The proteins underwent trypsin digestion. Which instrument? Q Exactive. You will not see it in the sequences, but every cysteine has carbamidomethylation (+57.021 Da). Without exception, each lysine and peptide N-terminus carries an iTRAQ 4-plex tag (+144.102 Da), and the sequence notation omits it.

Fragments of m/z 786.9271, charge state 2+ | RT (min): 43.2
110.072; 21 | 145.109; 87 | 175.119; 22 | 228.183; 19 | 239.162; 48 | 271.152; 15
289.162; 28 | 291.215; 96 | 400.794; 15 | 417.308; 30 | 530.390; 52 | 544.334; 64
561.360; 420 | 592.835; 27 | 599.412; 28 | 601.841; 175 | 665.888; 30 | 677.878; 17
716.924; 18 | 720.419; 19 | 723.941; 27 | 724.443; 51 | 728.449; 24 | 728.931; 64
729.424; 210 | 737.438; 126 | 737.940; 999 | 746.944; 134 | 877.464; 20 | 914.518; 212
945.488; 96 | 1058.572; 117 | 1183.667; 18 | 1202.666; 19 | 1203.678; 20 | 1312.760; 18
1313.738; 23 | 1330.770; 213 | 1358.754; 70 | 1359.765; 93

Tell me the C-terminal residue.
The residue is lysine (K).

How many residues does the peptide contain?
Length: 9 residues.

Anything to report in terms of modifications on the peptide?
Yes, specifically phosphorylation on S3.

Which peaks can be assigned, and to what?
y1 +K 291.22 | y3 +NR 561.36 | b1 +K 417.31 | b2 +L 530.39 | y3-NH3 544.33 | y5-H2O 729.42 | y7-H3PO4 945.49 | y8-H3PO4 1058.57 | b3-H3PO4 599.41 | b4-H3PO4 728.45 | b6-H3PO4 914.52 | b8-H3PO4++ 592.84 | precursor-H3PO4++ 737.94 | int. NR 271.15 | whole tag 145.11

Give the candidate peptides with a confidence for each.
1) KLS(ph)EADNRK, 0.99

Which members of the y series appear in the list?
y1 and y3.